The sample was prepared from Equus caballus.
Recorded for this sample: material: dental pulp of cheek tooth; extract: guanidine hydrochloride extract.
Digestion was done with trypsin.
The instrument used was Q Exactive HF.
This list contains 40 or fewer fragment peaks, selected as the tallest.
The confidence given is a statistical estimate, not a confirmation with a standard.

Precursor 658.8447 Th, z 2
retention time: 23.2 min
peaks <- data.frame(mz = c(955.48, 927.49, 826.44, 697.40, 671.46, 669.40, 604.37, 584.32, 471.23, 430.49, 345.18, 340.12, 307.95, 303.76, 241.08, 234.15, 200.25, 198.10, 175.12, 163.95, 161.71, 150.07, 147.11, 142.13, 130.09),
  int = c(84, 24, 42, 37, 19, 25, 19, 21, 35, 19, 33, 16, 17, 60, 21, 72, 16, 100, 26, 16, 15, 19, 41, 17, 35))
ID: RDQALLEEQSK
Conf.: very strong
Chemical formula: C54H93N17O21 | Calculated monoisotopic mass: 1315.6732 Da | Precursor error: +1.3 ppm | Matched intensity: 54% | Source protein: F-actin cross-linking protein (ACTN4, A0A3Q2GVL2) | Location: 633-643 | Species: Equus caballus | Observed mass: 1315.675 Da | Order not fixed by the main ion series: R1-A4
What each peak is: 130.09 (y1-17), 147.11 (y1), 234.15 (y2), 345.18 (y3-17), 471.23 (b4), 584.32 (b5), 669.40 (a6), 697.40 (b6), 826.44 (b7), 927.49 (a8), 955.48 (b8)